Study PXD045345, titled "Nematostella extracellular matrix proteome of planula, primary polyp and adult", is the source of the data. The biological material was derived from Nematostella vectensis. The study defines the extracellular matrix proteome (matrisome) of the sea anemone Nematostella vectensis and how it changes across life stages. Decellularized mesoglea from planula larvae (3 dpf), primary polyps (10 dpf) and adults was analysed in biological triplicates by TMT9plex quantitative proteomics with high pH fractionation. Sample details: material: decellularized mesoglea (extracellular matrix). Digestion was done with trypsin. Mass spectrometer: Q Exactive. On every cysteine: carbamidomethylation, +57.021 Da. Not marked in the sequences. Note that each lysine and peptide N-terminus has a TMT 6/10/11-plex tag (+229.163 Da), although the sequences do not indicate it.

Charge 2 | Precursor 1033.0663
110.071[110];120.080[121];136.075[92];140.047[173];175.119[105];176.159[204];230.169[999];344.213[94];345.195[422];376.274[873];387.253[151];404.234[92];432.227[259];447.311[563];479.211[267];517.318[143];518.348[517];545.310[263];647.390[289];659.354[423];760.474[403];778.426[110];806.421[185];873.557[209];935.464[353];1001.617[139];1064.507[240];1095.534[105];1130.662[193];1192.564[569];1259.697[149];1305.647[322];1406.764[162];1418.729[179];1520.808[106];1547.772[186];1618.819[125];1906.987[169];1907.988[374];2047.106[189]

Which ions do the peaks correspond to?
120.080: immonium F
230.169: cleaved tag
345.195: b1
376.274: y1
404.234: a2
432.227: b2
447.311: y2
517.318: a3
518.348: y3
545.310: b3
647.390: y4
659.354: b4
760.474: y5
778.426: a5
806.421: b5
873.557: y6
935.464: b6
1001.617: y7
1064.507: b7
1130.662: y8
1192.564: b8
1259.697: y9
1305.647: b9
1406.764: y10
1418.729: b10
1520.808: y11
1547.772: b11
1618.819: b12

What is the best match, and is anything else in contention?
DSLNFEEQILEAAK (prob. 99%)

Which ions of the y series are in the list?
y1, y2, y3, y4, y5, y6, y7, y8, y9, y10 and y11.

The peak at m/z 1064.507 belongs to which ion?
m/z 1064.507 corresponds to b7, i.e. the first 7 residues (DSLNFEE), charge 1+.

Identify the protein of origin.
Talin (NEMVEDRAFT_v1g159935, A7RL15), residues 2356 to 2369.